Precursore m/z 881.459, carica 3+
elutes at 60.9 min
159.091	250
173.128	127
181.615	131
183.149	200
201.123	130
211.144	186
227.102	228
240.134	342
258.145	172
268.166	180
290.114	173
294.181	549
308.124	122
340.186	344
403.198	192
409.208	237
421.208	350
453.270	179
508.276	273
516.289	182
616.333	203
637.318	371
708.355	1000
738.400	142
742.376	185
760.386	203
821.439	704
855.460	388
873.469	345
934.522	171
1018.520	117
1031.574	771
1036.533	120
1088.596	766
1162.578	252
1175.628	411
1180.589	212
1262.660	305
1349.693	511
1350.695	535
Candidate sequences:
  EKYPELIYGSISSSGPLLAEVDFK | 99%
Share of listed intensity explained: 96%
Bonds covered: 18 of 23
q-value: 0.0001
Annotated peaks: 173.128 internal-SI-CO | 183.149 internal-PL-CO | 201.123 internal-SI | 211.144 internal-PL | 227.102 internal-PE | 240.134 b2-H2O | 258.145 b2 | 268.166 internal-GPL | 290.114 internal-YGS-H2O | 294.181 y2 | 308.124 internal-YGS | 340.186 internal-PEL | 403.198 b3-H2O | 409.208 y3 | 421.208 b3 | 453.270 internal-PELI | 508.276 y4 | 516.289 y9++ | 616.333 internal-PELIY | 637.318 y5 | 708.355 y6 | 742.376 b6-H2O | 760.386 b6 | 821.439 y7 | 855.460 b7-H2O | 873.469 b7 | 934.522 y8 | 1018.520 b8-H2O | 1031.574 y9 | 1036.533 b8 | 1088.596 y10 | 1162.578 b10-H2O | 1175.628 y11 | 1180.589 b10 | 1262.660 y12 | 1349.693 y13 | 1350.695 y13 iso1

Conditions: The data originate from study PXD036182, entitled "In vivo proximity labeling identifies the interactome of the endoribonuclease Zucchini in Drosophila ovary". This sample is of Drosophila melanogaster origin. Recorded for this sample: material: ovary; genotype: transgenic Zucchini-TurboID; treatment: bait: Zucchini-TurboID; extract: streptavidin-enriched biotinylated peptides. Protease used: trypsin. Instrument: Orbitrap Eclipse (fragmentation by HCD).